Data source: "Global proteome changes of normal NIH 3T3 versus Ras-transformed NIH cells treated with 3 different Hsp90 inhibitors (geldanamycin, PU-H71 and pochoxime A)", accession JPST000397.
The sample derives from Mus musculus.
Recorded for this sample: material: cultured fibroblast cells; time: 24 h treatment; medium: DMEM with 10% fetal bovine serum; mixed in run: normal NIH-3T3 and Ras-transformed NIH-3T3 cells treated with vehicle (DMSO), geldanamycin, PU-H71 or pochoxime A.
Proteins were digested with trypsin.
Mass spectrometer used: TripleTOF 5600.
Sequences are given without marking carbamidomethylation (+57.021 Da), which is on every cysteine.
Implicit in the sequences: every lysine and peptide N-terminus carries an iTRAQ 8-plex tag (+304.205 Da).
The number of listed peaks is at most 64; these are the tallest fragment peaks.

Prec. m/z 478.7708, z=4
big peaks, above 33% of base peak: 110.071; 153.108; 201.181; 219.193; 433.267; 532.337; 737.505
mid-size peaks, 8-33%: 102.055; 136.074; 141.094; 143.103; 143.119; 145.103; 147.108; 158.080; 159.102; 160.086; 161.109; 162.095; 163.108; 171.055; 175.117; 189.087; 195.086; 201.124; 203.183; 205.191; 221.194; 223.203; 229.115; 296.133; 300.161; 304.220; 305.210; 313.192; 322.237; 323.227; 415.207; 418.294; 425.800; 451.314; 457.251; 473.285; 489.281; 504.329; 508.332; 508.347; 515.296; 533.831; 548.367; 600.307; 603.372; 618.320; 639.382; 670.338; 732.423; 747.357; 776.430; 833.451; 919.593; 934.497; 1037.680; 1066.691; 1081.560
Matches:
* KLSEVEESINR | 0.90
Modified residues: only the fixed ones; Formula: C68[13C]14H142N22[15N]2O27; Precursor error: -18.1 ppm; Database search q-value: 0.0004; Taxon: Mus musculus; Neutral mass: 1911.054 Da; Residues whose order the peaks leave open: S3-E4, S8-N10
What each peak is:
imm. E	102.055
y1	175.117
intact tag	305.210
y7-NH3(2+)	415.207
b2(2+)	425.800
y4	489.281
b4(2+)	533.831
y5-H2O	600.307
y5	618.320
b6-NH3(2+)	639.382
b1	737.505
y6	747.357
b4	1066.691